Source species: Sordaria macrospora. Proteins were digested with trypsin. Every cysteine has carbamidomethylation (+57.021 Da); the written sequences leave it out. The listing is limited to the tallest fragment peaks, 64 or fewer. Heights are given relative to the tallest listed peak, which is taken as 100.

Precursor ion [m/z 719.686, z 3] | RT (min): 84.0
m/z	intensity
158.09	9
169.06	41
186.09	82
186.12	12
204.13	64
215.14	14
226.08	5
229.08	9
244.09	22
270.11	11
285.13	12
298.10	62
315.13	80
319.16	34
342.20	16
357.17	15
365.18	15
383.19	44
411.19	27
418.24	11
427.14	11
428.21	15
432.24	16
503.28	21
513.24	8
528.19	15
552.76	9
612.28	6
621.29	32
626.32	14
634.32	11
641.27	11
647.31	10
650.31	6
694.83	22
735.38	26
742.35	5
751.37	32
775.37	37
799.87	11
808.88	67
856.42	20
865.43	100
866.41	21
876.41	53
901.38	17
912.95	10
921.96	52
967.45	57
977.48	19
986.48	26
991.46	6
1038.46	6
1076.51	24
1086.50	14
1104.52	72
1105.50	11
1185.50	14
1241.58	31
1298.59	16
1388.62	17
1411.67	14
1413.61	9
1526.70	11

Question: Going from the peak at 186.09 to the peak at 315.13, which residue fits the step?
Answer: The spacing comes out at 129.04. That corresponds to glutamate (E), residue mass 129.04.

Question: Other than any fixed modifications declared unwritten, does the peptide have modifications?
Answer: None.

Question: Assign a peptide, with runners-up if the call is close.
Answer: ANELLDIFHHTMTMALDGK - 99%

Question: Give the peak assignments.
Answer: {"158.09": "a2", "169.06": "b2-NH3", "186.09": "b2", "186.12": "y2-H2O", "204.13": "y2", "226.08": "internal-NE-H2O", "244.09": "internal-NE", "285.13": "internal-FH", "298.10": "b3-NH3", "315.13": "b3", "319.16": "y3", "342.20": "internal-LLD", "357.17": "internal-NEL", "411.19": "b4-NH3", "428.21": "b4", "432.24": "y4", "503.28": "y5", "513.24": "internal-DIFH", "552.76": "y10++", "612.28": "y11-H2O++", "621.29": "y11++", "634.32": "y6", "694.83": "y12++", "735.38": "y7", "751.37": "y13++", "808.88": "y14++", "856.42": "y15-H2O++", "865.43": "y15++", "866.41": "y8", "912.95": "y16-H2O++", "921.96": "y16++", "967.45": "y9", "986.48": "y17++", "1086.50": "y10-H2O", "1104.52": "y10", "1241.58": "y11"}

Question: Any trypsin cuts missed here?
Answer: None were missed.